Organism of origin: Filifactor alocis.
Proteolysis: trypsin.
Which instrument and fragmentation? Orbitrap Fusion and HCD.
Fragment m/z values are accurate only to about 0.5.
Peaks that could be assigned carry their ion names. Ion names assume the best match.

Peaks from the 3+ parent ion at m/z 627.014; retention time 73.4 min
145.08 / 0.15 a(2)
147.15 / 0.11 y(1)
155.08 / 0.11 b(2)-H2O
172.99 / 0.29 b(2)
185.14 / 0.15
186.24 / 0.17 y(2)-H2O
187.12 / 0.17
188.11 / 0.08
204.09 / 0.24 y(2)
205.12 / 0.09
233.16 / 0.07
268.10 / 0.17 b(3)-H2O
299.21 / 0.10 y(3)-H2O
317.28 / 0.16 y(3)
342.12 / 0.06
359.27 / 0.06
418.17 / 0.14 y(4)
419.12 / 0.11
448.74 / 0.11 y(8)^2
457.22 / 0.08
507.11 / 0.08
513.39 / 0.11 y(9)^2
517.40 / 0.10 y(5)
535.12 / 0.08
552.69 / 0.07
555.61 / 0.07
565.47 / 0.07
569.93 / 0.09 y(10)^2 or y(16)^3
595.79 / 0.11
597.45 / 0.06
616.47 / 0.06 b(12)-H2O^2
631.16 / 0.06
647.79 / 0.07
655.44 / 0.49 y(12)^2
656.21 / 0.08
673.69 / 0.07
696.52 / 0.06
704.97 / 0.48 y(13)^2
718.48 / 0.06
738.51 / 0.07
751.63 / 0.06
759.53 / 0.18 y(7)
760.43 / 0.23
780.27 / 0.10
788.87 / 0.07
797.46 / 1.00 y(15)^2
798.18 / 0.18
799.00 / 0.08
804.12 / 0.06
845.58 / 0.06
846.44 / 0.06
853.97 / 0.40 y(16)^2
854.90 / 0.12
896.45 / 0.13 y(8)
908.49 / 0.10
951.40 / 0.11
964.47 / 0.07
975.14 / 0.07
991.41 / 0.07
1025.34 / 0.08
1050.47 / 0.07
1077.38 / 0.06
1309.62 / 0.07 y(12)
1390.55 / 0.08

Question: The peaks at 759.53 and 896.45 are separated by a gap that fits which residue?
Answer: It works out to 136.92, which fits histidine (H) (residue mass 137.06).

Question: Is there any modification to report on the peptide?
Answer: No, there is none to report.

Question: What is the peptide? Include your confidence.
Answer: ATIGQVGNLEHEIVTIGK, probability 0.99